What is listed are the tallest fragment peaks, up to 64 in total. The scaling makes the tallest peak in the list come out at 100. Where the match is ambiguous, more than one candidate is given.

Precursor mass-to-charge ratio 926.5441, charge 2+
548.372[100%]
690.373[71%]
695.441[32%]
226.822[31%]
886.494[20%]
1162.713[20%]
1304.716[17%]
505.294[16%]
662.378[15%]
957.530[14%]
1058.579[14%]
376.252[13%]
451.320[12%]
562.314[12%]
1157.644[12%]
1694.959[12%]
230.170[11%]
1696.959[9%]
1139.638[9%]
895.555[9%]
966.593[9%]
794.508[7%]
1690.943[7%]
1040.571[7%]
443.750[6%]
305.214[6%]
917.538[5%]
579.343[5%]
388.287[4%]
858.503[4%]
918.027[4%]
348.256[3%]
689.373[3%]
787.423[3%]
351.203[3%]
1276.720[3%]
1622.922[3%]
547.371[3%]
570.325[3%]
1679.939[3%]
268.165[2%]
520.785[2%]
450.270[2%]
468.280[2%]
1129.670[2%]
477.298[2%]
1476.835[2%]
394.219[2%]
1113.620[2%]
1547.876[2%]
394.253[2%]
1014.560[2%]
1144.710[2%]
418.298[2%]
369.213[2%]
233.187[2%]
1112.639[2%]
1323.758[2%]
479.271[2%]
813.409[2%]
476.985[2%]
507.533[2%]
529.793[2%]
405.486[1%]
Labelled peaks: 451.320 y1, 548.372 y2, 695.441 y3, 794.508 y4, 895.555 y5, 966.593 y6, 1162.713 y8, 1476.835 y11, 376.252 b1, 505.294 b2, 562.314 b3, 690.373 b4, 787.423 b5, 886.494 b6, 957.530 b7, 1058.579 b8, 1157.644 b9, 1304.716 b10, 1144.710 y8-H2O, 1040.571 b8-H2O, 1139.638 b9-H2O, 348.256 a1, 477.298 a2, 662.378 a4, 858.503 a6, 1276.720 a10, 917.538 precursor-H2O²⁺, 918.027 precursor-NH3²⁺, 268.165 internal-PVA, 369.213 internal-PVAT, 468.280 internal-PVATV, 305.214 cleaved tag
Top candidate: [TMTpro]-AEGQPVATVFPK[TMTpro] (prob. 0.99)
Elemental formula: C73[13C]14H140N16[15N]4O23
Precursor error: -0.8 ppm
Residues the ladder does not order: none

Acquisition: Digestion: trypsin. The measurements were made on Orbitrap Fusion Lumos.